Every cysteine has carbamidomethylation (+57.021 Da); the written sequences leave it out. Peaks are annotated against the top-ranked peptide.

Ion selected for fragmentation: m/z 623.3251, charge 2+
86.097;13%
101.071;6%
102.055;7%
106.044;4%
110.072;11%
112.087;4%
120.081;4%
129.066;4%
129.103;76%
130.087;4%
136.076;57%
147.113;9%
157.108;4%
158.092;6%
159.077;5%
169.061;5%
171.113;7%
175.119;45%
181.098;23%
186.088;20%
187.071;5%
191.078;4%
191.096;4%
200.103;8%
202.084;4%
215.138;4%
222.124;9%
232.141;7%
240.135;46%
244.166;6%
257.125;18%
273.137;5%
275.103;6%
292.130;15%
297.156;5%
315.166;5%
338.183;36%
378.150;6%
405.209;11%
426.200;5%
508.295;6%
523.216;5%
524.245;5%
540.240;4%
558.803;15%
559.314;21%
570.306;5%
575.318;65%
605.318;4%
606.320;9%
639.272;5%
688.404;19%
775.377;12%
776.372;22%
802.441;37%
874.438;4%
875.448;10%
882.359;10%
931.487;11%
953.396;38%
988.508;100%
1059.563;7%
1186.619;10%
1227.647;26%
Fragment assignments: immonium L/I = 86.10, a1 = 102.06, immonium R-NH3 = 112.09, y1-H2O = 157.11, y1-NH3 = 158.09, int GE-CO = 159.08, int GE-H2O = 169.06, int IG = 171.11, y1 = 175.12, int GE = 187.07, int LT = 215.14, b2-H2O = 240.14, b3-H2O = 297.16, b3 = 315.17, y3 = 405.21, b4-H2O = 426.20, b5-H2O = 540.24, y10^2 = 558.80, y5 = 575.32, y6 = 688.40, y7 = 802.44, y8 = 931.49, y9 = 988.51
Possible peptides:
  EKGENIGLTER [confident, 99%]
Chemical formula: C51H88N16O20; From protein: Arginine--tRNA ligase (argS3, A0ABY3Z4H3); Protein positions: 421-431

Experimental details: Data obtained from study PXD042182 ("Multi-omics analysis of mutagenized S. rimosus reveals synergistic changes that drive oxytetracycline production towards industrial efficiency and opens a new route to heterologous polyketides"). The sample was taken from Streptomyces rimosus subsp. rimosus. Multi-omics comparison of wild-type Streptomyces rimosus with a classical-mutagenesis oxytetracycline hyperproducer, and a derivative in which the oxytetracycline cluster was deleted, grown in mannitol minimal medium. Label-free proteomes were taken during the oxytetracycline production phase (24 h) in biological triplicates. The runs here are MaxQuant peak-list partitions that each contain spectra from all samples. Sample details: material: cells. Proteins were cut into peptides with trypsin. The measurements were made on Q Exactive HF. Charge deconvolution was applied to those fragments whose charge was readable.